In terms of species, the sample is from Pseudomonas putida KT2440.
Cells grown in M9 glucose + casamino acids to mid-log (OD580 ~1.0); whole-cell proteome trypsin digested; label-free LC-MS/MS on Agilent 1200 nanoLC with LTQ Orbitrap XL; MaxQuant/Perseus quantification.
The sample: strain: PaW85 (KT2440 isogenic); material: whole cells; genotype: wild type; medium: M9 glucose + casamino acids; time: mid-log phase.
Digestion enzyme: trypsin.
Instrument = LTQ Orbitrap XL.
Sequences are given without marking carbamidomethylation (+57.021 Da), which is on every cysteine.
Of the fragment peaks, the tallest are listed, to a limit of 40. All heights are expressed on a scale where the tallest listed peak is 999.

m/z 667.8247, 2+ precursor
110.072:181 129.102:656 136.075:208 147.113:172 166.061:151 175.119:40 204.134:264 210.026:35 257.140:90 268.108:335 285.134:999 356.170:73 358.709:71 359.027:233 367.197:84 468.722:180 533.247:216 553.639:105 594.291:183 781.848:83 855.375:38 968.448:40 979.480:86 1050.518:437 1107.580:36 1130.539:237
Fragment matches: 147.113 y1 +K; 204.134 y2 +G; 367.197 y3 +Y; 979.480 y9; 1050.518 y10 +A; 594.291 y11²⁺ +H; 285.134 b2 +FH; 356.170 b3 +A; 855.375 b8; 968.448 b9 +L; 129.102 y1-H2O; 257.140 a2; 110.072 imm H; 136.075 imm Y
Candidates:
- FHANDGVNLYGK (confidence 99%)
Calculated mass: 1333.6415 Da
Mass error: -5.0 ppm
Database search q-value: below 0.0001
Organism: Pseudomonas putida
Measured neutral mass: 1333.635 Da
Order taken from the database: N4-N8